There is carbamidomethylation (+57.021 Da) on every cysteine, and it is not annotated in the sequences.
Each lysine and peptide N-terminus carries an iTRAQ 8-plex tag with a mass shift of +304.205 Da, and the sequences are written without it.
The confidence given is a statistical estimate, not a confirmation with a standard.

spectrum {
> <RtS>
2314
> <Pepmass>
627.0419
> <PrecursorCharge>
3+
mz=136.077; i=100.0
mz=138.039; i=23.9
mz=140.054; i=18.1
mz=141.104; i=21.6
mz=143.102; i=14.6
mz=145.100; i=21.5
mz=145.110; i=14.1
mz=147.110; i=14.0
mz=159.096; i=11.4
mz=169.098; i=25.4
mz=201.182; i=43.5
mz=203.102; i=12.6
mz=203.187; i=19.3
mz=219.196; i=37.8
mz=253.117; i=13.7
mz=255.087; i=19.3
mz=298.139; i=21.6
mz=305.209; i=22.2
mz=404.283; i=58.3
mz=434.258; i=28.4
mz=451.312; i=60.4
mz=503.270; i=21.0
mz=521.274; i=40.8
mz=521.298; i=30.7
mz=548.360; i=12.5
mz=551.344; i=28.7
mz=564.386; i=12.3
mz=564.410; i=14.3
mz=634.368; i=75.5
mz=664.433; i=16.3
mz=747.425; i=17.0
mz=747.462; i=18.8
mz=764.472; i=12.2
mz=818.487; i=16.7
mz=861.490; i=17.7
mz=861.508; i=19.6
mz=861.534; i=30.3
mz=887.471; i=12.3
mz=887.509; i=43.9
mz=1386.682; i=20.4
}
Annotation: 451.312 (y1 +K), 564.410 (y2 +L), 764.472 (y4 +AE), 861.534 (y5 +P), 434.258 (b1 +E), 634.368 (b3 +SI), 747.462 (b4 +L), 818.487 (b5 +A), 503.270 (b2-H2O), 887.509 (b6-H2O), 298.139 (int. PAE), 305.209 (cleaved tag)
Candidate peptides:
1. ESILASIPAELK [99%]
Mods: only the fixed ones
Elemental formula: C71[13C]14H147N19[15N]2O25
Intensity explained: 34%
Bonds covered: 8 of 11
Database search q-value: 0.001
Neutral mass: 1878.104 Da
Order taken from the database: S2-I3, S6-I7, A9-E10

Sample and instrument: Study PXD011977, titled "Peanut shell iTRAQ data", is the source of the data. The sample under study is from Arachis hypogaea. Experimental condition: run type: fraction series; material: shell; extract: high-pH reversed-phase peptide fraction; itraq channels: mixed treatment conditions. Peptides were produced with trypsin as the protease. Spectra were acquired on TripleTOF 5600.